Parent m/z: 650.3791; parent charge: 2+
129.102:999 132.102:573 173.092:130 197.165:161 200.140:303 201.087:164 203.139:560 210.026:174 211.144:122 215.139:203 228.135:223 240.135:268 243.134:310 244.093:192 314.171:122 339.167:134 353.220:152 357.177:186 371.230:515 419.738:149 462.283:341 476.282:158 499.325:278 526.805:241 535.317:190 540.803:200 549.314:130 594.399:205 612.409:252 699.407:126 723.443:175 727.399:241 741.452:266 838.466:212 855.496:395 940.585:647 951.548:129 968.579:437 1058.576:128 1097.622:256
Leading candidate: KIEKIENLEAL
Estimated confidence: 99%
PTMs: none
Molecular formula: C58H102N14O19
Calculated mass: 1298.7446 Da
Share of listed intensity explained: 73%
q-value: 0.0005
Protein match: Protein phosphatase 1 regulatory subunit SDS22 homolog (sds-22, P45969)
Location: 136-146
Organism: Caenorhabditis elegans
Termini: one end was not made by the enzyme
Order not fixed by the main ion series: K1-I2
Fragment annotation: y1 (132.10) | internal-EA-CO (173.09) | internal-NL-CO (200.14) | internal-EA (201.09) | y2 (203.14) | internal-IE-CO (215.14) | internal-NL (228.14) | internal-IE (243.13) | internal-EN (244.09) | y3-H2O (314.17) | internal-IEN-H2O (339.17) | b3-H2O (353.22) | internal-IEN (357.18) | b3 (371.23) | b7-NH3++ (419.74) | b8-NH3++ (476.28) | b4 (499.33) | b9-NH3++ (540.80) | b9++ (549.31) | b5-H2O (594.40) | b5 (612.41) | b6-H2O (723.44) | b6 (741.45) | b7-NH3 (838.47) | b7 (855.50) | a8 (940.59) | b8-NH3 (951.55) | b8 (968.58) | y9 (1058.58) | b9 (1097.62)

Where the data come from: Sampled organism(s): Caenorhabditis elegans. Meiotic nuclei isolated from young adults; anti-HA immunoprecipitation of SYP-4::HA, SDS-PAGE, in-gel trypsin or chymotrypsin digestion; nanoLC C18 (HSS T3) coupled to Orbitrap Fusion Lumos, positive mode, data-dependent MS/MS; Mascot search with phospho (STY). Sample details: strain: syp-4::ha(ie29); gfp::cosa-1(meIs8); genotype: HA-tagged SYP-4, GFP-tagged COSA-1; material: meiotic nuclei from germline; time: young adult (48 hours after L1); medium: peptone-enriched nematode growth medium with E. coli OP50; treatment: bait: anti-HA antibody (SYP-4::HA); extract: anti-HA immunoprecipitation, in-gel digestion. The protease here was chymotrypsin.